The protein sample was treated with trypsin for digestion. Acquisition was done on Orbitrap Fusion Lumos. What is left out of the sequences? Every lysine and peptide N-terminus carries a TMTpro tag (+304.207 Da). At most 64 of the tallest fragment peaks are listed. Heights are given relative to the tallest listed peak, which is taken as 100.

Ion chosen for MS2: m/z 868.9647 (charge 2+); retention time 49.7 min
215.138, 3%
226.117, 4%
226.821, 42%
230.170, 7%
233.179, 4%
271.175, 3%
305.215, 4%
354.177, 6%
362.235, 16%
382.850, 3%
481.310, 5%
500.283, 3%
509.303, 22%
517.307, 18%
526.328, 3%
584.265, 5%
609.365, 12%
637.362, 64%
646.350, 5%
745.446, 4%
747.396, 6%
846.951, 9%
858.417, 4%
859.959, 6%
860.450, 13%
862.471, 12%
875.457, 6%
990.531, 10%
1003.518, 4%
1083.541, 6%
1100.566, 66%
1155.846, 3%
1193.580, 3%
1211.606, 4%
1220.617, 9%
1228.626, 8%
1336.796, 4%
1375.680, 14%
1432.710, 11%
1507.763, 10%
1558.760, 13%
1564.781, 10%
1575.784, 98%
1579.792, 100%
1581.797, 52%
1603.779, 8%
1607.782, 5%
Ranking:
* GFQPQQTEQTLR	near certain, 99%
Mods: only the fixed ones | Calculated monoisotopic mass: 1735.9178 Da | Mass error: -1.7 ppm | Intensity explained: 48% | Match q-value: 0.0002 | Observed mass: 1735.915 Da | Order taken from the database: Q9-R12
Fragment assignments:
  1100.566 y9
  637.362 b3
  509.303 b2
  517.307 y4
  362.235 b1
  1375.680 y11
  860.450 p-NH3++
  609.365 a3
  862.471 b5
  1432.710 b10-NH3
  990.531 b6
  1220.617 b8
  1228.626 y10
  354.177 int. QPQ
  875.457 y7
  859.959 p-H2O++
  747.396 y6
  1083.541 y9-NH3
  481.310 a2
  584.265 int. PQQTE
  646.350 y5
  305.215 tag ion
  226.117 int. QP
  1211.606 y10-NH3
  1003.518 y8
  215.138 int. TL
  271.175 y2-NH3
  500.283 y4-NH3